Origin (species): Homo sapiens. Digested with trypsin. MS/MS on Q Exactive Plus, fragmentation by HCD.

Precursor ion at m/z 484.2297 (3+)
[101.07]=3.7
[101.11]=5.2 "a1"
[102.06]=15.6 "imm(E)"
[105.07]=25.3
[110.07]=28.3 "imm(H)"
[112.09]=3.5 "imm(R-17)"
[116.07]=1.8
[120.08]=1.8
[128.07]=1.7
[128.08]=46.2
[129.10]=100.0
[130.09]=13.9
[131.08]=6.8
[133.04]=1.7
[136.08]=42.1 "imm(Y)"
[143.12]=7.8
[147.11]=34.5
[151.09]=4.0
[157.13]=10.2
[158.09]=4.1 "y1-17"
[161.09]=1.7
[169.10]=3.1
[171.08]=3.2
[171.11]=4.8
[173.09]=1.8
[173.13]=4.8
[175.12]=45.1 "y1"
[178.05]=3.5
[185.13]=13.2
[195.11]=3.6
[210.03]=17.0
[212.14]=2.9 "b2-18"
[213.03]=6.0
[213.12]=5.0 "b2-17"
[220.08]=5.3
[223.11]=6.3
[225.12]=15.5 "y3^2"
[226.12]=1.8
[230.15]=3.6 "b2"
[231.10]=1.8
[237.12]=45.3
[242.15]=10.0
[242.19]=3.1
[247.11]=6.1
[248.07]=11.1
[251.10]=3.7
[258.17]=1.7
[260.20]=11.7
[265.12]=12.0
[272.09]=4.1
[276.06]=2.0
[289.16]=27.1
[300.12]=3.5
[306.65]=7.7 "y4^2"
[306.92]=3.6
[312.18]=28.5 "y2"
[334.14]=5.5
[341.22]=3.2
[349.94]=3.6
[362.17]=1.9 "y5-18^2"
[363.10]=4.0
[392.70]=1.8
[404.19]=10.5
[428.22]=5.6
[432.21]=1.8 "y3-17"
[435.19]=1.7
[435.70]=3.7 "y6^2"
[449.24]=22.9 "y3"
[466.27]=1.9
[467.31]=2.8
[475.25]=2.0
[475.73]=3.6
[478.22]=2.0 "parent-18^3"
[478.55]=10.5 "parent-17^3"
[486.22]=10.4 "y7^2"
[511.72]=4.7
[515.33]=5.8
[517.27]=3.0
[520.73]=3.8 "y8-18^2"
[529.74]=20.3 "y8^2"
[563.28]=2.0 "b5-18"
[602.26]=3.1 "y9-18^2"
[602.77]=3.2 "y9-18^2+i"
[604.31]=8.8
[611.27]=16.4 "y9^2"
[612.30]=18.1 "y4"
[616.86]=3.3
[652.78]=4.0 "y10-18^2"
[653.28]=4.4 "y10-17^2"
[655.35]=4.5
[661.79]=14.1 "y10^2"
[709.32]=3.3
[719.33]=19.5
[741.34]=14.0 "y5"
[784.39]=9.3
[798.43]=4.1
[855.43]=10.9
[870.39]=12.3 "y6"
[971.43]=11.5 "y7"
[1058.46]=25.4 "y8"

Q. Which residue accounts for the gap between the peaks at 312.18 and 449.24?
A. The gap amounts to 137.06; the matching residue is histidine (H) at residue mass 137.06.

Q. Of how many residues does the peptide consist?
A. Length: 11 residues.

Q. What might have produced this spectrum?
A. KTYSTEEYHHR
Confidence: near certain, 99%
Close rivals: n/a

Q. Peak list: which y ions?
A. y1, y2, y3, y4, y5, y6, y7, y8, y9 and y10.

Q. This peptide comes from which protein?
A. Pro-cathepsin H (CTSH, P09668), residues 44 to 54.